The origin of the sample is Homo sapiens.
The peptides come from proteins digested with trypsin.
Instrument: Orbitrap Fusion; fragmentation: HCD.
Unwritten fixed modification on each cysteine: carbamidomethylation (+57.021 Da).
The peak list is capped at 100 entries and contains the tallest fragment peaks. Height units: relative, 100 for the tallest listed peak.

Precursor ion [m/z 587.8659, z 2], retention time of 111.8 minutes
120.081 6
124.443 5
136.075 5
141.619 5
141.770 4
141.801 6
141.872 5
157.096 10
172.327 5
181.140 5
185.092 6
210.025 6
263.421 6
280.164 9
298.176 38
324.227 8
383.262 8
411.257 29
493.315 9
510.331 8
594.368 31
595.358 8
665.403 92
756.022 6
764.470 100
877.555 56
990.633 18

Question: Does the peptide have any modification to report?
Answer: The answer is yes: a heavy SILAC label on R12.

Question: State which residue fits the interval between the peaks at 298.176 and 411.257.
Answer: Gap: 113.081 | Match: leucine or isoleucine (L/I) | Residue mass: 113.084

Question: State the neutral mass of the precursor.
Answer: It is 1173.717 Da, since (m/z − 1.00728) × 2 gives that value.

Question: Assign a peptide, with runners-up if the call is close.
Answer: SPILVATAVAAR(+6.02)
Estimated probability: 0.99
Competing matches: -

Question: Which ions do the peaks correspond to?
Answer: y1 181.14, y5 493.32, y6 594.37, y7 665.40, y8 764.47, y9 877.56, y10 990.63, b2 185.09, b3 298.18, b4 411.26, b5 510.33, b3-18 280.16, a2 157.10, a4 383.26, int PIL 324.23

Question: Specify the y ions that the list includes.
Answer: y1, y5, y6, y7, y8, y9 and y10.